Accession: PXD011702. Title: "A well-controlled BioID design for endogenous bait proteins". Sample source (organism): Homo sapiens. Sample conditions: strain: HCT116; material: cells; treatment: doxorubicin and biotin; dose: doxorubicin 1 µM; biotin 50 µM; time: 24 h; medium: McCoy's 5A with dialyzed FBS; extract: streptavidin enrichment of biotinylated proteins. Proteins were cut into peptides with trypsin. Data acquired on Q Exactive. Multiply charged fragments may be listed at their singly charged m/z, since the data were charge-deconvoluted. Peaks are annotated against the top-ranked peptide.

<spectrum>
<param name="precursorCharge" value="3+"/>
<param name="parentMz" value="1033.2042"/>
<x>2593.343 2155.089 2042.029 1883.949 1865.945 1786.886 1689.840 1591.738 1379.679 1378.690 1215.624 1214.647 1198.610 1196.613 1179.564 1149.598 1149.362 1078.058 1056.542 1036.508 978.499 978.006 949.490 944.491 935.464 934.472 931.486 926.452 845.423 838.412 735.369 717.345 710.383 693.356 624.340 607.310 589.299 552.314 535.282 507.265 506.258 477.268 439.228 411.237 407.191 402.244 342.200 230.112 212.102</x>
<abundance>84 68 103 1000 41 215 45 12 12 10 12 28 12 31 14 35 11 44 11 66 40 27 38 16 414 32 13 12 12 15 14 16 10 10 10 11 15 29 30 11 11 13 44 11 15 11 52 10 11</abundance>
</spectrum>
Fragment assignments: 1883.949 y(17)+ | 935.464 y(8)+ | 1786.886 y(16)+ | 2042.029 y(19)+ | 2593.343 y(24)+ | 2155.089 y(20)+ | 1036.508 y(9)+ | 342.200 b(3)+ | 1689.840 y(15)+ | 439.228 int PNNL | 1078.058 y(20)++ | 1865.945 y(17)-H2O+ | 1149.598 y(10)+ | 1196.613 b(11)-H2O+ | 552.314 int PNNLL | 1214.647 b(11)+ | 978.006 y(18)++ | 838.412 y(7)+ | 407.191 int PPPD | 845.423 y(15)++ | 926.452 b(8)-NH3+ | 402.244 y(3)+ | 212.102 int PN | 506.258 int PPPDV | 1378.690 y(12)+ | 230.112 int TQ
Assignment: LLDYPNNLLSAPPPDVTQLTPPSHDLNR (very high)
Modified residues: none; Theoretical neutral mass: 3096.5880 Da; Precursor mass error: +0.9 ppm; Bond coverage: 14 of 27; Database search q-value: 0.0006; Protein match: Ankyrin repeat domain-containing protein 17 (ANKRD17, O75179); Protein positions: 716-743; Cleavage: one end was not made by the enzyme